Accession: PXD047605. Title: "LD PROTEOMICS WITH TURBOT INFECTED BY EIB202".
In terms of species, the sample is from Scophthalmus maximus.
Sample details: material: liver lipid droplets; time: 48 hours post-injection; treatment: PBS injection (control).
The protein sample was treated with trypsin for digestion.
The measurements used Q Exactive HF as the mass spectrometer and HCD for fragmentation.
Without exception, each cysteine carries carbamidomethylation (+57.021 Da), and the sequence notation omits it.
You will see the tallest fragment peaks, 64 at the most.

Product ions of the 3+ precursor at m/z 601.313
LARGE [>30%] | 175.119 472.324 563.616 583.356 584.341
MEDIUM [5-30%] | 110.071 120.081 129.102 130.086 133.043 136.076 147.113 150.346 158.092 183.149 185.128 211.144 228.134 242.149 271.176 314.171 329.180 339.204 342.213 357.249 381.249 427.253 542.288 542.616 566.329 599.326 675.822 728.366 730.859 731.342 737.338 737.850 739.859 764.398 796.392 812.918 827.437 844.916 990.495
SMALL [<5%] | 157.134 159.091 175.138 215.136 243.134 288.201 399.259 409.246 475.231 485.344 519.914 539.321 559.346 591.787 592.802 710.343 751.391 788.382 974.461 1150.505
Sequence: IPLQSLCGGEM[Oxidation]DKPIK
Certainty: 99%
Mods: oxidation on M11 | Elemental formula: C77H132N20O25S2 | Calculated mass: 1800.9114 Da | Measured neutral mass: 1800.917 Da | Residues the ladder does not order: L6-C7, G8-D12, P14-I15
Annotated peaks: y1 (147.113) | y3 (357.249) | y4 (485.344) | y9 (990.495) | y12(2+) (675.822) | y13(2+) (739.859) | y14(2+) (796.392) | y15(2+) (844.916) | y15(3+) (563.616) | b2 (211.144) | b5 (539.321) | y1-H2O (129.102) | y1-NH3 (130.086) | y13-NH3(2+) (731.342) | y14-CH4SO(2+) (764.398) | y15-CH4SO(2+) (812.918) | a2 (183.149) | int. LQS (329.180) | int. PLQ (339.204) | Imm-C(cam) (133.043)